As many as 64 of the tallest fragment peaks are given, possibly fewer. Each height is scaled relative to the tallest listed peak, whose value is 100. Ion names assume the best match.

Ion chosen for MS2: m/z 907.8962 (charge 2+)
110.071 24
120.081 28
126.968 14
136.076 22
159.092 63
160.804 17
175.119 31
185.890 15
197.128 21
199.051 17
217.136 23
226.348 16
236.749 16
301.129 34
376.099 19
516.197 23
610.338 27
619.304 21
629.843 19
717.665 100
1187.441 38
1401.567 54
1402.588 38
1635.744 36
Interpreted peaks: 175.12 y_1 +R | 1187.44 y_9 | 1401.57 y_11 +TI | 301.13 b_3 +GGW | 610.34 b_6-H2O | 136.08 immonium Y | 159.09 immonium W
Candidate: GGWITILDC[Carbamidomethyl]C[Carbamidomethyl]DGYER
Assignment confidence: 90%
Runners-up: none
Modifications: carbamidomethylation on C9 and carbamidomethylation on C10
Formula: C77H115N21O26S2
Error: +0.8 ppm
Backbone bonds with an ion: 4 of 14
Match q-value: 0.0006
Residues the ladder does not order: G1-W3, T5-I6, L7-E14

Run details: The sample derives from Apis mellifera. Digest: trypsin. Data acquired on Q Exactive.